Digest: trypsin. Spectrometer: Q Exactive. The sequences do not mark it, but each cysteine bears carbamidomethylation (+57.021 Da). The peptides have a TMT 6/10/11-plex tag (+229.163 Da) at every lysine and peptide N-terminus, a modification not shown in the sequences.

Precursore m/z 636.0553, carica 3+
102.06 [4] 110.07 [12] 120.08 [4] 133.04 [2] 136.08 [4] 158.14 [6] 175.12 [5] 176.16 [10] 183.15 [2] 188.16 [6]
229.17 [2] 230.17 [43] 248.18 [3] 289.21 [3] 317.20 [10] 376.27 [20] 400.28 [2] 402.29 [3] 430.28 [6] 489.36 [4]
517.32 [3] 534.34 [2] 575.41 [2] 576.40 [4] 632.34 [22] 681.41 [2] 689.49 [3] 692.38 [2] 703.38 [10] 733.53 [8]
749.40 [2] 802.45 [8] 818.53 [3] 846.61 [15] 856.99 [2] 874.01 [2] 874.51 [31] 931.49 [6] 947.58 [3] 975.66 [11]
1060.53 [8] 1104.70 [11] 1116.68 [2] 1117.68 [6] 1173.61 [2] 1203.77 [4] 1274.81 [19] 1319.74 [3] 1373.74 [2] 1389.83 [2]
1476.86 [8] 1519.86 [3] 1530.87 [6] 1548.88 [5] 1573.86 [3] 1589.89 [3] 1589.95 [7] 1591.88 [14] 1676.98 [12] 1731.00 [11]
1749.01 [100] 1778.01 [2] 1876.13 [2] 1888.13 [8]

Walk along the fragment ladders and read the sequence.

The neutral mass of the precursor (m/z 636.0553, 3+) is 1905.144 Da.

From the C-terminus, the y series, with water plus one proton (19.018) as its origin:
y1 376.27: +357.25 = K(+229.16)
y2 733.53: +357.26 = K(+229.16)
y3 846.61: +113.08 = L/I
y4 975.66: +129.05 = E
y5 1104.70: +129.04 = E
y6 1203.77: +99.07 = V
y7 1274.81: +71.04 = A
y8 1389.83: +115.02 = D
y9 1476.86: +87.03 = S
y10 1589.95: +113.09 = L/I
From the final y ion to the whole peptide (MH+): 316.20 = S with the terminal +229.16

b ladder (N-terminus first), start = proton (1.007):
b1 317.20: +316.19 = S with the terminal +229.16
b2 430.28: +113.08 = L/I
b3 517.32: +87.04 = S
b4 632.34: +115.02 = D
b5 703.38: +71.04 = A
b6 802.45: +99.07 = V
b7 931.49: +129.04 = E
b8 1060.53: +129.04 = E
b9 1173.61: +113.08 = L/I
b10 1530.87: +357.26 = K(+229.16)
Between the last b ion and the whole peptide (MH+ - H2O): 357.27 = K(+229.16)

So the match is SLSDAVEEIKK, and its mass works out to 1905.139 Da. The masses do not tell L from I, so that choice is not read from the ladders.

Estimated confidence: confident
Peak identities:
y1 376.27
y2 733.53
y3 846.61
y4 975.66
y5 1104.70
y6 1203.77
y7 1274.81
y8 1389.83
y9 1476.86
y10 1589.95
b1 317.20
b2 430.28
b3 517.32
b4 632.34
b5 703.38
b6 802.45
b7 931.49
b8 1060.53
b9 1173.61
b10 1530.87
a1 289.21
a2 402.29
imm E 102.06
cleaved tag 230.17